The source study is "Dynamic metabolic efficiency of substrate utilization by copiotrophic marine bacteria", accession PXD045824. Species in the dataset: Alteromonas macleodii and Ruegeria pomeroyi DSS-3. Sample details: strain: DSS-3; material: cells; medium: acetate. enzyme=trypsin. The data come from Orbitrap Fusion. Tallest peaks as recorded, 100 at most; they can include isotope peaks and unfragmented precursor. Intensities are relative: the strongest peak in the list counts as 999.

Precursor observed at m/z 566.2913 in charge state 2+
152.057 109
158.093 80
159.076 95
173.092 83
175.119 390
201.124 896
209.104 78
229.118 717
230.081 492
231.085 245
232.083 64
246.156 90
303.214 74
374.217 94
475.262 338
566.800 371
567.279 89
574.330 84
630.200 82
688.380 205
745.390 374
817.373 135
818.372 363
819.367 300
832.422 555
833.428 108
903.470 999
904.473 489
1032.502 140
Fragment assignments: 175.12 y(1) +R, 246.16 y(2) +A, 374.22 y(3) +Q, 475.26 y(4) +T, 574.33 y(5) +V, 688.38 y(6) +N, 745.39 y(7) +G, 832.42 y(8) +S, 903.47 y(9) +A, 1032.50 y(10) +E, 229.12 b(2) +VE, 158.09 y(1)-17, 201.12 a(2), 159.08 int. AS, 833.43 y(8) M+1, 904.47 y(9) M+1
Possible identities: {"VEASGNVTQAR": 0.99}
Modified residues: none
Calculated mass: 1130.5680 Da
Precursor error: +0.0 ppm
Bond coverage: 10 of 10
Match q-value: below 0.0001